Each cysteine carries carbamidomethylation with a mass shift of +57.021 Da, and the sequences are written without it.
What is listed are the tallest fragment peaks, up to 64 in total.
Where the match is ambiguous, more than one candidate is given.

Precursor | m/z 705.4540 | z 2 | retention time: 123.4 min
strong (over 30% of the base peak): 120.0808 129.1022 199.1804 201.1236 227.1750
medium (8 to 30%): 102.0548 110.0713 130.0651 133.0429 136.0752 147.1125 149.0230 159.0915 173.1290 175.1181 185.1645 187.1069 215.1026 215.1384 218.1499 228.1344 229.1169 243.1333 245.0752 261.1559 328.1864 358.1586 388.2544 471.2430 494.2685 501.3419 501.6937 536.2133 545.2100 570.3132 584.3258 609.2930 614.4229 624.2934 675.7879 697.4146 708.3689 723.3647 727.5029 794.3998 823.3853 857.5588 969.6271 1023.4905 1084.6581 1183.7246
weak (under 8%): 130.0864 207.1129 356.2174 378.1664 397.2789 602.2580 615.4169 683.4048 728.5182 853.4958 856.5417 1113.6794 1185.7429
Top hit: LLVDLELLLGIAK - 99%
Mods: none; Molecular formula: C67H120N14O18; Calculated monoisotopic mass: 1408.8905 Da; Explained intensity: 50%; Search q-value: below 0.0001; Observed mass: 1408.893 Da; Order not shown by the fragments: G10-I11
What each peak is:
mz,ion
102.05,immonium E
129.10,y1-H2O
130.09,y1-NH3
147.11,y1
199.18,a2
201.12,y2-NH3
218.15,y2
227.18,b2
328.19,int(LVD)
356.22,int(LEL)
358.16,int(DLE)
388.25,y4
397.28,int(LLLG)
471.24,int(DLEL)
501.34,y5
614.42,y6
683.40,b6
727.50,y7
856.54,y8
969.63,y9
1084.66,y10
1183.72,y11

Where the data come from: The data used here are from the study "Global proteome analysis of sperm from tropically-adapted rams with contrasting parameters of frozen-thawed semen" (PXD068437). Sample origin: Ovis aries. Sample conditions: strain: hair sheep. Peptides were produced with trypsin as the protease. Instrument of acquisition: Q Exactive Plus.